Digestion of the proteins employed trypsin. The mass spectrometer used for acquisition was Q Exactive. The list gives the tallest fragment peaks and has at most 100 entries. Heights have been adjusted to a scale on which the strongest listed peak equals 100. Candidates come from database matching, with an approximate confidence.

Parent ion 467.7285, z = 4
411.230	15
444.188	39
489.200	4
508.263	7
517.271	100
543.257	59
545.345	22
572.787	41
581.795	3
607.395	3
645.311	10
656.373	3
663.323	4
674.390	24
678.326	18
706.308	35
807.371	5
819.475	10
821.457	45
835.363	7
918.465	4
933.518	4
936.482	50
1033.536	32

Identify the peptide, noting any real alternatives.
* N[Deamidated]RDGVYEPDFEKLER (very likely, 90%)

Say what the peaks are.
y6^2 = 411.230; b4 = 444.188; int. EPDF = 489.200; y8-H2O^2 = 508.263; y8^2 = 517.271; b5 = 543.257; y4 = 545.345; y9-H2O^2 = 572.787; y9^2 = 581.795; y5-H2O = 656.373; y10^2 = 663.323; y5 = 674.390; a7 = 807.371; y6 = 821.457; b7 = 835.363; y7-H2O = 918.465; y7 = 936.482; y8 = 1033.536